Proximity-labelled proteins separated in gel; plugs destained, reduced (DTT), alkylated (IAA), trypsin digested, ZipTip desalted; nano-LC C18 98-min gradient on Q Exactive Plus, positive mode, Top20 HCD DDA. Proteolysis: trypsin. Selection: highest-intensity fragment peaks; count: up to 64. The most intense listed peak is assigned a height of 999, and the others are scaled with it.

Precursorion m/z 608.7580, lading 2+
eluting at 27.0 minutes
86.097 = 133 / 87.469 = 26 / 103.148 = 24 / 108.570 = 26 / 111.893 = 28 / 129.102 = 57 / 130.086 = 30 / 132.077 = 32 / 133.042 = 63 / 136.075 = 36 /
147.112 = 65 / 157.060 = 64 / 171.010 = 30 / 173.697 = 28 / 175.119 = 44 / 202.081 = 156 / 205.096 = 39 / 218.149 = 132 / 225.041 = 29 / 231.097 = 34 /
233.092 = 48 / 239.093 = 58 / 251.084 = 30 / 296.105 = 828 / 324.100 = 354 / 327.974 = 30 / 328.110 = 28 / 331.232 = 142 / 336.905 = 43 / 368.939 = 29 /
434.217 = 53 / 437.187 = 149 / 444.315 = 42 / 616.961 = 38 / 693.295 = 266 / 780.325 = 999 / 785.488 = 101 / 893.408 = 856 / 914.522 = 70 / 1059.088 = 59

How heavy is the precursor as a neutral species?
From (m/z − 1.00728) × 2 we get 1215.501 Da.

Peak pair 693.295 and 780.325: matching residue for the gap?
The spacing comes out at 87.030. That corresponds to serine (S), residue mass 87.032.

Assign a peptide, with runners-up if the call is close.
C[+57.0215]YLSGSDC[+57.0215]VR
Confidence in the match: secure, 99%
Alternative assignments: none

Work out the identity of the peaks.
86.097: imm L/I | 133.042: a1+ | 136.075: imm Y | 175.119: y1+ | 296.105: a2+ | 324.100: b2+ | 434.217: y3+ | 437.187: b3+ | 693.295: y6+ | 780.325: y7+ | 893.408: y8+

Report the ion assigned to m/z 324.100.
The peak at m/z 324.100 belongs to b2+, i.e. the first 2 residues (CY), charge 1+.